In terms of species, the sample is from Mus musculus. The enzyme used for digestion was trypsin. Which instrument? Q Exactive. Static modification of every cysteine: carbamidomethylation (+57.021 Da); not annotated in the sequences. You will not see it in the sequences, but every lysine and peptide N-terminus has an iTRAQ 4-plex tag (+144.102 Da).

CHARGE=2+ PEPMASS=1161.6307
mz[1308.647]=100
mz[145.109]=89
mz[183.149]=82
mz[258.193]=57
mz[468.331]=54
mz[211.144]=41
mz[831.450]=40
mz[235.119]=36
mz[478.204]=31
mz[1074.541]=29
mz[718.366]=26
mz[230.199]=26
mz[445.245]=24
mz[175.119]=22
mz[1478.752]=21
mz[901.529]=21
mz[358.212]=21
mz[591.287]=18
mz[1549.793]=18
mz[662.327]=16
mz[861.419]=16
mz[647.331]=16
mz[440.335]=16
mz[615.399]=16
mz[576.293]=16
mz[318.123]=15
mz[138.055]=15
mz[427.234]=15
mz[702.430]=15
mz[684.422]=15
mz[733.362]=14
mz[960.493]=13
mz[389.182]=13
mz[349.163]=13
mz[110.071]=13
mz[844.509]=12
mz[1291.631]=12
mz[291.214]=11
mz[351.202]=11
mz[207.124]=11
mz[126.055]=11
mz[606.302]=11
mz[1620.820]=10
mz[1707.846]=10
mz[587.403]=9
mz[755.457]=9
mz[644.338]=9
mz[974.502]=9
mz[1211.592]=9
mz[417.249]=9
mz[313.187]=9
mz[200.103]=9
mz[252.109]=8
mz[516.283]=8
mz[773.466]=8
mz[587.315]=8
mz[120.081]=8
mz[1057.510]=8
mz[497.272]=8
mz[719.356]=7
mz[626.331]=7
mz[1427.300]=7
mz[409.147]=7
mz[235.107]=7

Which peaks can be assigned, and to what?
H immonium	110.071
F immonium	120.081
intact tag	145.109
y1	175.119
internal-PI-CO	183.149
internal-AQ	200.103
internal-PH-CO	207.124
internal-PI	211.144
a1	230.199
internal-FS	235.107
internal-PH	235.119
internal-HN	252.109
b1	258.193
internal-AQI	313.187
y2-NH3	318.123
internal-PHN	349.163
internal-PIF	358.212
a3	440.335
internal-PIFS	445.245
b3	468.331
internal-PHNE	478.204
internal-PIFSA	516.283
y4	576.293
internal-PIFSAA	587.315
a4	587.403
internal-PHNEI	591.287
y10++	606.302
b4	615.399
y5	647.331
internal-PHNEIA	662.327
b5-H2O	684.422
b5	702.430
y6	718.366
b6-H2O	755.457
b6	773.466
y7	831.450
b7	844.509
b8	901.529
y8	960.493
y9-NH3	1057.510
y9	1074.541
y10	1211.592
y11-NH3	1291.631
y11	1308.647
y13	1478.752
y14	1549.793
y15	1620.820
y16	1707.846

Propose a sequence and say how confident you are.
IPIFSAAGLPHNEIAAQICR
Match confidence: 99%

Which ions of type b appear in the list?
b1, b3, b4, b5, b6, b7 and b8.

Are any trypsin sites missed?
None.